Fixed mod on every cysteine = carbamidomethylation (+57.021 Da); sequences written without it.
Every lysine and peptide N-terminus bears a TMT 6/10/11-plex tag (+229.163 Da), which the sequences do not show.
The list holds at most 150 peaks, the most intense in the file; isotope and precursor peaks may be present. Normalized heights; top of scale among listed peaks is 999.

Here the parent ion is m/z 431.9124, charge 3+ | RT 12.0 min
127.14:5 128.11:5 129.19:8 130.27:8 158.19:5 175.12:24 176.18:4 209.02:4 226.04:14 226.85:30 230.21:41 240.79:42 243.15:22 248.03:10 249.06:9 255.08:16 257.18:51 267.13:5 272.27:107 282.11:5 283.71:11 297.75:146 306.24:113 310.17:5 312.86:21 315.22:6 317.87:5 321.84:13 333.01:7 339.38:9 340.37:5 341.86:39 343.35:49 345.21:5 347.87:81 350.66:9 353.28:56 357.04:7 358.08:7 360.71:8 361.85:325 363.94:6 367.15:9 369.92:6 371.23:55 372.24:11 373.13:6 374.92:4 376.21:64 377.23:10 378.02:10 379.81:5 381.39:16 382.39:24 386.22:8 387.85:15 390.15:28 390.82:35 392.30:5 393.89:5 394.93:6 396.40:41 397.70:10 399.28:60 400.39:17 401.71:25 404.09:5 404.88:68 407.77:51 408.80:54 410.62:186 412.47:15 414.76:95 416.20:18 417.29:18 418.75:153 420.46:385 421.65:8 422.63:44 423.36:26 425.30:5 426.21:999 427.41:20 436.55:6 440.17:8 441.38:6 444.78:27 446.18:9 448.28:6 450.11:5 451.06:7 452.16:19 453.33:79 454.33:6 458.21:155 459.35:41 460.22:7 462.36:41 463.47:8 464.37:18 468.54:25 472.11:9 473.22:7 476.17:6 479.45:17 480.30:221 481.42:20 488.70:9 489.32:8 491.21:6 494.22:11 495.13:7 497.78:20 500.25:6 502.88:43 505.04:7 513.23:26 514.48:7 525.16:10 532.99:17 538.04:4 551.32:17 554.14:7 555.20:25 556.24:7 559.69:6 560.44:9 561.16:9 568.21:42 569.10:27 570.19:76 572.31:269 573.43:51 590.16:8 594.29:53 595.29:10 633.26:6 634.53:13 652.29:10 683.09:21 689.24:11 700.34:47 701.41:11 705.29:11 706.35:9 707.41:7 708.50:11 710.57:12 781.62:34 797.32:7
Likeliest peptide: LHNQNSVPR
Conf.: almost certain
Could also be: n/a
Calculated monoisotopic mass: 1292.7152 Da | Matched intensity: 49% | Bonds covered: 8 of 8 | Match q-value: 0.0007 | From protein: Golgin subfamily A member 3 (Golga3, P55937) | Organism: Mus musculus
Marked peaks: y1 (175.12); y2 (272.27); b3++ (297.75); b1 (343.35); b4++ (361.85); y3 (371.23); y3 13C (372.24); y7++ (407.77); b5++ (418.75); prec-H2O+++ (426.21); y4 (458.21); y4 13C (459.35); b2 (480.30); b2 13C (481.42); y5 (572.31); y5 13C (573.43); b3 (594.29); b3 13C (595.29); y6 (700.34); y6 13C (701.41)

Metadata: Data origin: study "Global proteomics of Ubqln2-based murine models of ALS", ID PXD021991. The study covers Homo sapiens and Mus musculus. Recorded for this sample: material: hippocampus; tmt channels: Ubqln2 knockout and wild type littermates mixed; method: TMT10-plex SPS-MS3, Orbitrap Fusion; fraction: 4. Protease for the digest: trypsin. Peptides were fragmented with CID. The fragment scans are low resolution (about ±0.5 m/z).